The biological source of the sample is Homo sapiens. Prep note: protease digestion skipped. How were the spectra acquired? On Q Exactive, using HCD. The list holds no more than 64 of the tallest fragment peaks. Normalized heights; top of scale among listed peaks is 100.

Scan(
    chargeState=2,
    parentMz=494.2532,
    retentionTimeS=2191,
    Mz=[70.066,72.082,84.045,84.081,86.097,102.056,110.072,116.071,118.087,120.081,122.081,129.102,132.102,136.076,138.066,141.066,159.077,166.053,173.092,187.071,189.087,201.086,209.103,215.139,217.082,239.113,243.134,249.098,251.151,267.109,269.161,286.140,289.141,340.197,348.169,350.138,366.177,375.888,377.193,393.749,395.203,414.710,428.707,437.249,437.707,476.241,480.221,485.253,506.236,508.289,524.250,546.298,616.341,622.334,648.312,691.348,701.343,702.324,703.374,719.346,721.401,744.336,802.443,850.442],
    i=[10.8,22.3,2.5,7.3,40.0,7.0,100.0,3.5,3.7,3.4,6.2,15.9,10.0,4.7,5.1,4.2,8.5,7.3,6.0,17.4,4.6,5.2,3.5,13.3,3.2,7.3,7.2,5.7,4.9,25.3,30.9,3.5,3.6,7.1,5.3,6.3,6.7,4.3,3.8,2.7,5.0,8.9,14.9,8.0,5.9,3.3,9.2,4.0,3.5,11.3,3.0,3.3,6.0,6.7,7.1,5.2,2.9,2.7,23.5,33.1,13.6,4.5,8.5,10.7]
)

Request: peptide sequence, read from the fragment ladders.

Precursor record: m/z 494.2532 | charge 2+ | neutral mass 986.492 Da.

y series (read from the C-terminus; start 19.018, water plus a proton):
y1 132.102: +113.084 = L/I
y2 269.161: +137.059 = H
y3 340.197: +71.036 = A
y5 508.289: +168.092 = a gap consistent with A + P
y6 622.334: +114.045 = N
y7 721.401: +99.067 = V
y8 850.442: +129.041 = E
Mass difference, last y ion to MH+: 137.06 = H

Here is the b series, read from the N-terminus and starting from a proton (1.007):
b2 267.109: +266.102 = a gap consistent with E + H
b3 366.177: +99.068 = V
b4 480.221: +114.044 = N
b6 648.312: +168.091 = a gap consistent with A + P
b7 719.346: +71.034 = A
Spacing between the final b ion and MH+ minus water: 250.14 = a gap consistent with H + L/I

That gives HEVN<168.091>AHL; these steps do not settle the rest. Read L as L or I.

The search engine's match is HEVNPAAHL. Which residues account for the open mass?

168.091 Da is PA, whose residues add up to 168.090.
Total: 986.493 Da calculated, 986.492 Da from the precursor.

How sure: confident, 99%
Fragment annotation:
| m/z | ion |
|---|---|
| 110.072 | H immonium |
| 86.097 | L/I immonium |
| 719.346 | b7 |
| 269.161 | y2 |
| 267.109 | b2 |
| 72.082 | V immonium |
| 428.707 | b8(2+) |
| 721.401 | y7 |
| 508.289 | y5 |
| 70.066 | P immonium |
| 850.442 | y8 |
| 132.102 | y1 |
| 480.221 | b4 |
| 239.113 | a2 |
| 340.197 | y3 |
| 648.312 | b6 |
| 102.056 | E immonium |
| 366.177 | b3 |
| 622.334 | y6 |
| 249.098 | b2-H2O |
| 348.169 | b3-H2O |
| 691.348 | a7 |
| 251.151 | y2-H2O |
| 485.253 | p-H2O(2+) |
| 377.193 | PAAH internal |
| 289.141 | b5(2+) |
| 209.103 | AH internal |
| 701.343 | b7-H2O |
| 702.324 | b7-NH3 |
| 84.045 | E-H2O immonium |